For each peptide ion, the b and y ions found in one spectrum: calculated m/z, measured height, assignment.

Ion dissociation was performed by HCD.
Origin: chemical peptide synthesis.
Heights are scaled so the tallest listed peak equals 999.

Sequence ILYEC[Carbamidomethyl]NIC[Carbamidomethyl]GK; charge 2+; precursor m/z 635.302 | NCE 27
204.134 70 y2
227.175 400 b2
364.165 160 y3
376.165 10 y6++
390.239 50 b3
440.686 20 y7++
477.249 40 y4
519.281 20 b4
522.218 340 y8++
578.760 100 y9++
591.292 80 y5
751.323 310 y6
793.355 10 b6
880.365 360 y7
906.439 10 b7
1043.428 999 y8
1156.513 140 y9

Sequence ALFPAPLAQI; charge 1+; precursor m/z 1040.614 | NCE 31
185.128 70 b2
260.160 70 y2
331.198 120 y3
332.197 90 b3
429.250 70 b4
444.282 20 y4
500.287 60 b5
541.334 999 y5
597.340 60 b6
612.372 60 y6
709.424 350 y7
710.424 40 b7
781.461 50 b8
856.493 150 y8
909.519 20 b9

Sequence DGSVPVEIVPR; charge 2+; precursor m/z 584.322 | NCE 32
173.056 20 b2
260.088 150 b3
272.172 40 y2
359.156 20 b4
371.240 40 y3
405.248 220 y7++
454.782 10 y8++
484.324 50 y4
613.367 130 y5
712.435 60 y6
809.488 999 y7
908.556 20 y8

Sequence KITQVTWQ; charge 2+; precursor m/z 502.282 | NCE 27
147.076 999 y1
242.186 60 b2
333.156 460 y2
336.208 40 b6++
343.234 80 b3
429.248 20 b7++
434.203 160 y3
471.293 70 b4
533.272 60 y4
570.361 300 b5
661.330 30 y5
671.409 400 b6
762.378 20 y6
857.488 420 b7

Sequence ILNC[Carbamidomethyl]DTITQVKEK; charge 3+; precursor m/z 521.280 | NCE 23
147.113 10 y1
227.175 150 b2
341.218 20 b3
366.716 20 y6++
404.250 10 y3
473.782 10 y8++
503.319 10 y4
531.295 20 y9++
611.311 70 y10++
631.377 20 y5
668.332 999 y11++
717.324 20 b6
724.874 360 y12++
732.425 50 y6
1061.584 20 y9

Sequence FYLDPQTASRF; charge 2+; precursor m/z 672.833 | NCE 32
166.086 20 y1
311.139 310 b2
322.187 10 y2
403.711 150 y7++
409.219 30 y3
424.223 20 b3
480.257 40 y4
539.250 30 b4
581.304 100 y5
709.363 50 y6
806.416 999 y7
921.442 150 y8
1034.526 150 y9
1197.590 20 y10

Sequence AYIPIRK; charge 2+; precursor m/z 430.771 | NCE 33
147.113 100 y1
235.108 320 b2
257.179 100 y4++
303.214 40 y2
313.721 20 y5++
348.192 20 b3
416.298 40 y3
513.351 999 y4
626.435 230 y5
789.498 30 y6

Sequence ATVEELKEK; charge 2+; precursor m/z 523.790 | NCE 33
147.113 110 y1
173.092 430 b2
276.155 100 y2
388.213 40 y6++
401.203 40 b4
404.250 140 y3
437.748 579 y7++
488.271 370 y8++
517.334 220 y4
530.246 40 b5
643.330 20 b6
646.377 390 y5
775.420 999 y6
874.488 739 y7
900.467 50 b8
975.536 60 y8

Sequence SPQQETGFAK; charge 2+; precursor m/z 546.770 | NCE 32
147.113 230 y1
185.092 320 b2
218.150 240 y2
262.147 20 y5++
313.151 110 b3
326.669 30 y6++
365.218 330 y3
390.698 90 y7++
422.240 330 y4
441.209 70 b4
454.727 350 y8++
503.254 999 y9++
523.287 300 y5
570.252 90 b5
652.330 300 y6
671.299 40 b6
728.321 50 b7
780.389 360 y7
875.389 30 b8
908.447 240 y8
946.427 40 b9
1005.500 170 y9

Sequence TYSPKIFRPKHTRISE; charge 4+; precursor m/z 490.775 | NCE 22
148.060 20 y1
265.118 130 b2
352.150 10 b3
371.696 70 y6++
452.591 20 b11+++
461.933 20 y11+++
486.273 849 b12+++
504.632 20 y12+++
536.983 110 y13+++
565.993 999 y14+++
605.325 20 y5
609.853 40 b10++
620.348 150 y15+++
635.854 10 y10++
692.396 10 y11++

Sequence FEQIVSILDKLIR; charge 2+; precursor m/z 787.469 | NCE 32
175.119 70 y1
277.118 240 b2
288.203 30 y2
401.287 50 y3
405.177 779 b3
479.308 30 y8++
518.261 240 b4
528.842 60 y9++
529.382 240 y4
585.384 60 y10++
617.329 60 b5
644.409 140 y5
649.414 170 y11++
704.361 30 b6
713.935 70 y12++
757.493 270 y6
870.577 190 y7
957.609 999 y8
1056.678 889 y9
1169.762 300 y10
1286.735 10 b11
1297.820 100 y11

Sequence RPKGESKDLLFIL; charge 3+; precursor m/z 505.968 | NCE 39
132.102 899 y1
245.186 350 y2
254.161 260 b2
382.256 120 b3
392.227 190 b7++
439.278 50 b4
449.741 559 b8++
506.283 999 b9++
562.825 649 b10++
568.320 130 b5
636.359 280 b11++
655.352 110 b6
783.447 260 b7
898.474 460 b8
1011.558 270 b9
1124.642 100 b10

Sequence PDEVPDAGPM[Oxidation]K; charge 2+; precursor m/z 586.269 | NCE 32
147.113 30 y1
213.087 460 b2
294.148 10 y2
342.130 999 b3
366.173 30 y7++
391.201 100 y3
441.198 400 b4
448.222 100 y4
519.260 260 y5
634.286 40 y6
653.278 20 b6
731.339 999 y7
781.336 20 b8
830.408 90 y8
959.450 100 y9
1074.477 130 y10